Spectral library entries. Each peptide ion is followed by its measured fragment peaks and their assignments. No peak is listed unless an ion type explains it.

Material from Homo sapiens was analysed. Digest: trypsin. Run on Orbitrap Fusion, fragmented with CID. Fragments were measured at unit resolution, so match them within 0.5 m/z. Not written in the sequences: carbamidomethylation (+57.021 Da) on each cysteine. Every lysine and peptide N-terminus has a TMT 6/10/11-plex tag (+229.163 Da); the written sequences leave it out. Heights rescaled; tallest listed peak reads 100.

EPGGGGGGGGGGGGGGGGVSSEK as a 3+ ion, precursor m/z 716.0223
359.24 31 b1
376.28 19 y1
505.30 15 y2
513.89 11 b12++
570.97 17 b14++
589.40 6 y12++
592.45 33 y3
599.34 10 b15++ or a5
627.82 17 b16++
646.53 64 y14++
656.33 17 b17++ or a6
675.82 23 b18-H2O++
679.30 100 y4
680.40 36 y4 isotope
684.70 76 b18++
734.45 70 b19++
768.89 17 b20-H2O++
778.16 39 b20++
812.54 8 b21-H2O++
876.98 12 b22-H2O++
894.38 13 y22++ or b10-H2O
ID confidence: firm, 99%

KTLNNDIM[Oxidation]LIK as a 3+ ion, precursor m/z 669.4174
376.39 20 y1
377.44 3 y1 isotope
515.57 9 b5++
573.18 100 b6++
602.52 19 y3
629.61 44 b7++
703.02 23 b8++
749.41 15 y4
816.09 13 b10++
ID confidence: firm, 99%

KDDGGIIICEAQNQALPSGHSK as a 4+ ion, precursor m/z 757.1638
351.88 6 b2++
376.37 9 y1
409.52 17 b3++
421.55 32 y6++
463.48 13 y2
478.04 10 y7++
523.13 18 b6++
579.79 46 b7++
600.45 5 y3
636.23 56 b8++
657.40 8 y4
716.07 24 b9++
733.87 9 y12++
744.30 6 y5
780.70 40 b10++
798.49 6 y13++
816.37 24 b11++
823.34 5 y6-H2O
841.42 100 y6
842.44 35 y6 isotope
878.50 9 y14++
880.17 41 b12++
934.92 6 y15++
936.58 7 y7-H2O
954.38 11 y7
991.71 7 y16++
1000.96 10 b14++
1036.76 37 b15++
1093.32 40 b16++
ID confidence: firm, 99%